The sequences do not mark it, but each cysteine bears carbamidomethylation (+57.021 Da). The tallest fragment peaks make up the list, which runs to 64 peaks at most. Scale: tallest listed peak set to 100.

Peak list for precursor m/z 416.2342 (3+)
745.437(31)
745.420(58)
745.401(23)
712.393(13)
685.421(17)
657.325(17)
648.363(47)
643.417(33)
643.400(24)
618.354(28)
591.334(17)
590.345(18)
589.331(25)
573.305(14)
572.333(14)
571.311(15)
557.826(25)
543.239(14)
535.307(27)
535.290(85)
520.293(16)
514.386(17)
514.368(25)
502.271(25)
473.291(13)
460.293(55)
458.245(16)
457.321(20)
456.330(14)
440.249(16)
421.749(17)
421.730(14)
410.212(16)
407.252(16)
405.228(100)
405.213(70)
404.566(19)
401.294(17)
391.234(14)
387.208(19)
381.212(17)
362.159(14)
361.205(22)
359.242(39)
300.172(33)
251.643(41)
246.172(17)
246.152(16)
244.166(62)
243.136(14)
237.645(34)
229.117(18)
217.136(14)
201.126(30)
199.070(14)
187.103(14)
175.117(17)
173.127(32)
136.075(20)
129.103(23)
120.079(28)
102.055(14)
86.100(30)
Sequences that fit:
1) RFTPPIYQPK (firm)
Modified residues: none
Theoretical neutral mass: 1245.6870 Da
Share of listed intensity explained: 39%
Bonds covered: 5 of 9
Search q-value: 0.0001
From protein: Large ribosomal subunit protein mL45 (MRPL45, Q9BRJ2)
Residues: 40-49
Protein's organism: Homo sapiens
Labelled peaks: 244.166 y2+, 535.290 y4+, 648.363 y5+, 745.420 y6+, 421.749 y7++, 405.228 b3+, 502.271 b4+, 251.643 b4++, 300.172 b5++, 129.103 y1-H2O+, 387.208 b3-H2O+, 405.213 int. IYQ, 120.079 imm. F, 136.075 imm. Y

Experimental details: The biological material was derived from Homo sapiens. Sample conditions: material: induced pluripotent stem cells; strain: 32R1-P32. Proteins were proteolysed with trypsin. Source instrument: TripleTOF 5600.